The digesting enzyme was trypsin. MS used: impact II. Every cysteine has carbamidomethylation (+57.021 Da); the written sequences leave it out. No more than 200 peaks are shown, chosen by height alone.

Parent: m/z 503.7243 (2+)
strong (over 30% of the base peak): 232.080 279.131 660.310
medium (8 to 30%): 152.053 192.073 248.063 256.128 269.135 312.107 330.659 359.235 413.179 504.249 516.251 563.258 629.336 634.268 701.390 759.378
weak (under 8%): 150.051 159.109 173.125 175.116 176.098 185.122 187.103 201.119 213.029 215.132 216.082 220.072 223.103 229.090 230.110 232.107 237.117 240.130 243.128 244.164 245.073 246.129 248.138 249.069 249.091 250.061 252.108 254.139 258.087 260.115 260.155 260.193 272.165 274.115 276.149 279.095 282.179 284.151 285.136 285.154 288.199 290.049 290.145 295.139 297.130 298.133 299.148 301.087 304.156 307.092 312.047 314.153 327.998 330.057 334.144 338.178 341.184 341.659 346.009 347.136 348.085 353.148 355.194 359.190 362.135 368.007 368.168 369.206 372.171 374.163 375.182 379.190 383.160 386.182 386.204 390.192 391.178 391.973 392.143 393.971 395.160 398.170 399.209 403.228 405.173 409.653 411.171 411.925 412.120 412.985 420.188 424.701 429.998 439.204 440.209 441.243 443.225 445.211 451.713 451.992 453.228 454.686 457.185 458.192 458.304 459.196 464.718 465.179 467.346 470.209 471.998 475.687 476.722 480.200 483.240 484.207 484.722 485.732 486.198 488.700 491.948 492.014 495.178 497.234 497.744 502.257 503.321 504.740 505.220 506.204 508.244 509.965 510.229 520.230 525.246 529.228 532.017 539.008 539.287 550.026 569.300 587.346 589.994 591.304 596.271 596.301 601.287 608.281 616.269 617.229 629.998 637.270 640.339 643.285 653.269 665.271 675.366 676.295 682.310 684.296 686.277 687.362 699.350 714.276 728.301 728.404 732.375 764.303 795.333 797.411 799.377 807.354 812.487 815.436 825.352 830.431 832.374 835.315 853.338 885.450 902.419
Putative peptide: SCVPCIDR (confident, 99%)
Molecular formula: C39H67N13O14S2
Precursor mass error: -3.1 ppm
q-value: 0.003
Precursor neutral mass: 1005.434 Da
Residues whose order the peaks leave open: S1-C2
What each peak is: y(5) = 660.310; y(6) = 759.378; y(5)++ = 330.659; y(4) = 563.258; y(5)-NH3 = 643.285; a(2) = 220.072; y(1) = 175.116; y(3) = 403.228; b(3) = 347.136; internal-PCID = 486.198; y(2) = 290.145; y(3)-NH3 = 386.204